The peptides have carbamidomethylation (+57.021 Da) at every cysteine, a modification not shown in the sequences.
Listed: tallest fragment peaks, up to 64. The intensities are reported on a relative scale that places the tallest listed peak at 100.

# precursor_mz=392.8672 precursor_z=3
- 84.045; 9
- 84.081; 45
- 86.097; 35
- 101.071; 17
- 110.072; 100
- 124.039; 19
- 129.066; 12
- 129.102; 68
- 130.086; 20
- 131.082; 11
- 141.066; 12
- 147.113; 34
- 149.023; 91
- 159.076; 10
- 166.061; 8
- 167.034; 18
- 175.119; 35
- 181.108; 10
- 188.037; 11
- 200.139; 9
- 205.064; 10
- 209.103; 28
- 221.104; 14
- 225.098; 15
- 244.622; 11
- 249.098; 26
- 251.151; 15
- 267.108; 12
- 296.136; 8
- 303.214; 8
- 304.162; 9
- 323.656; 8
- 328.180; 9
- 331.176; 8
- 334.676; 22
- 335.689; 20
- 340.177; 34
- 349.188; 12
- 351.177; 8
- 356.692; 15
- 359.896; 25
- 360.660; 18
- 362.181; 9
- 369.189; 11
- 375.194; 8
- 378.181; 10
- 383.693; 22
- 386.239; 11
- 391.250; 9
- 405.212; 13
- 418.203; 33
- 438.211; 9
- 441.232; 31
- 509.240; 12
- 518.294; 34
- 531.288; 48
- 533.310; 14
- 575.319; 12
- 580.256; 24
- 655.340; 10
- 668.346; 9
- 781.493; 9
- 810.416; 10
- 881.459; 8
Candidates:
- ASHAAAHLNER	99%
Mods: none
Calculated mass: 1175.5796 Da
Explained intensity: 37%
Bond coverage: 10 of 10
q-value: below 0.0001
Protein's organism: Nasonia vitripennis
Annotation:
  175.119 y_1
  304.162 y_2
  418.203 y_3
  531.288 y_4
  668.346 y_5
  334.676 y_5²⁺
  810.416 y_7
  881.459 y_8
  441.232 y_8²⁺
  340.177 y_9³⁺
  369.189 y_10³⁺
  159.076 b_2
  296.136 b_3
  438.211 b_5
  509.240 b_6
  323.656 b_7²⁺
  141.066 b_2-H2O
  131.082 a_2
  351.177 internal-HAAA
  84.045 imm(E-H2O)
  86.097 imm(L/I)
  110.072 imm(H)

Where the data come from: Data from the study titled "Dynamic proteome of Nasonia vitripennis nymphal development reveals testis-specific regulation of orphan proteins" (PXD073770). Sample organism: Nasonia vitripennis. Digest: trypsin. Instrument for these spectra: Q Exactive HF.